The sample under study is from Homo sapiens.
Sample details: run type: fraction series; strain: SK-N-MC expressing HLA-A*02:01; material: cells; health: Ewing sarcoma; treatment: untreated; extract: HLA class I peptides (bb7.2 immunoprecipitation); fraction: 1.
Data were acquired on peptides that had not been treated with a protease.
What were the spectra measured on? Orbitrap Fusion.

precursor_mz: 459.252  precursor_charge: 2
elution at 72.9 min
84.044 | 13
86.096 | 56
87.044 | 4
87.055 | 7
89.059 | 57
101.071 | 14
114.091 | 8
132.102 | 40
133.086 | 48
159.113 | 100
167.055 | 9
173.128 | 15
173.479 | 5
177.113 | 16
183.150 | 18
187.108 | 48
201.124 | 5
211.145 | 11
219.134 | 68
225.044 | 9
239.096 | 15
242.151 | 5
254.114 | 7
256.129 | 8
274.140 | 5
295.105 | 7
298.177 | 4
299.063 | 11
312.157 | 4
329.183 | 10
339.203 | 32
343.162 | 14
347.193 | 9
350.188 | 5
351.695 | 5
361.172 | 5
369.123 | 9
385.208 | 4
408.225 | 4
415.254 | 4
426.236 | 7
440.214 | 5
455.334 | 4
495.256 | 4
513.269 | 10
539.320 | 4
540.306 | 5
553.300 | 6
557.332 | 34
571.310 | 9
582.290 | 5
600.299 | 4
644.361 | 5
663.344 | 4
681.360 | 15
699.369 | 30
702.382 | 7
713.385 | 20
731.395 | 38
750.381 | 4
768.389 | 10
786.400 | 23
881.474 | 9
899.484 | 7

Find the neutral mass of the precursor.
Subtract 1.00728 from the m/z and multiply the result by 2: 916.489 Da.

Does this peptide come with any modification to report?
No, none.

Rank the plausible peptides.
SVSSPLQSL
Confidence: 0.99

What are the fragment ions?
84.04 is Q-NH3 immonium, 86.10 is L/I immonium, 101.07 is Q immonium, 114.09 is y1-H2O, 132.10 is y1, 159.11 is a2, 183.15 is PL-CO internal, 187.11 is b2, 201.12 is y2-H2O, 211.15 is PL internal, 219.13 is y2, 242.15 is LQ internal, 256.13 is b3-H2O, 274.14 is b3, 298.18 is SPL internal, 329.18 is y3-H2O, 339.20 is PLQ internal, 343.16 is b4-H2O, 347.19 is y3, 361.17 is b4, 385.21 is SSPL internal, 426.24 is SPLQ internal, 440.21 is b5-H2O, 539.32 is y5-H2O, 540.31 is y5-NH3, 553.30 is b6-H2O, 557.33 is y5, 571.31 is b6, 644.36 is y6, 681.36 is b7-H2O, 699.37 is b7, 713.39 is y7-H2O, 731.40 is y7, 768.39 is b8-H2O, 786.40 is b8

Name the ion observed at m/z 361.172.
The identity of the m/z 361.172 peak is b4: the first 4 residues (SVSS), charge 1+.

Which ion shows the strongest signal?
m/z 159.113 is a2: the first 2 residues (SV), charge 1+, minus CO.